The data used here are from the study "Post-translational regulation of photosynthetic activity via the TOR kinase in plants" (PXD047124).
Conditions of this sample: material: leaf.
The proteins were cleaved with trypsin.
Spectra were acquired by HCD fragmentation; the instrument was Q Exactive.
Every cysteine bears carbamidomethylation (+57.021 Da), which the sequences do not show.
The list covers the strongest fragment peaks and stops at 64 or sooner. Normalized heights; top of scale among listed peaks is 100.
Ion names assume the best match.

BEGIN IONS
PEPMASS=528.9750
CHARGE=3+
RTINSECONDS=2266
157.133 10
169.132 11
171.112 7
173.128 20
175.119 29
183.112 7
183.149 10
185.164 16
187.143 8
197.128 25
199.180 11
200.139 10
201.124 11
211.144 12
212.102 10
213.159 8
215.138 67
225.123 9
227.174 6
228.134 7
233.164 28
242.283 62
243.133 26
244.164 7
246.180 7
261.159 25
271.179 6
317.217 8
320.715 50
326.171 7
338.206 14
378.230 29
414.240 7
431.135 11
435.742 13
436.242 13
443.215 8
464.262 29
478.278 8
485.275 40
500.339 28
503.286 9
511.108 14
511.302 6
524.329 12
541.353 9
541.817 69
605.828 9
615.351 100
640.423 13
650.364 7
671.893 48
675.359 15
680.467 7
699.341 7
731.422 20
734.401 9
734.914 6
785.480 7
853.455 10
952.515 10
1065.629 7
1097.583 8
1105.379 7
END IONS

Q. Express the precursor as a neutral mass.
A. 1583.903 Da, found by subtracting 1.00728 from the m/z and multiplying the difference by 3.

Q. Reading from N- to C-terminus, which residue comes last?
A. R = arginine.

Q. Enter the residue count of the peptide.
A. A total of 13 residues.

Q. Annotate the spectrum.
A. 175.119 [y1 +R] | 541.353 [y4 +PIR] | 271.179 [y4++] | 640.423 [y5 +V] | 320.715 [y5++] | 378.230 [y6++ +D] | 435.742 [y7++ +D] | 485.275 [y8++ +V] | 541.817 [y9++ +L] | 615.351 [y10++ +F] | 671.893 [y11++ +I] | 243.133 [b2 +EI] | 503.286 [b4 +IF] | 524.329 [y4-NH3] | 853.455 [y7-NH3] | 952.515 [y8-NH3] | 225.123 [b2-H2O] | 338.206 [b3-H2O] | 215.138 [a2] | 169.132 [internal-VP-CO] | 183.149 [internal-PI-CO] | 185.164 [internal-LV-CO] | 197.128 [internal-VP] | 199.180 [internal-II-CO] | 211.144 [internal-PI] | 213.159 [internal-LV] | 227.174 [internal-II] | 233.164 [internal-IF-CO] | 261.159 [internal-IF] | 443.215 [internal-LVDD] | 436.242 [y7++ M+1]

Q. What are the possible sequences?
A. EIIFLVDDVPIRR - 0.99

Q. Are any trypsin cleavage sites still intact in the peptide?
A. 1 missed: after R12.

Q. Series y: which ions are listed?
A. y1, y4, y5, y6, y7, y8, y9, y10 and y11.

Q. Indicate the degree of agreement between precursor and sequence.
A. That is an error of -0.2 ppm, since the calculated m/z is 528.9751.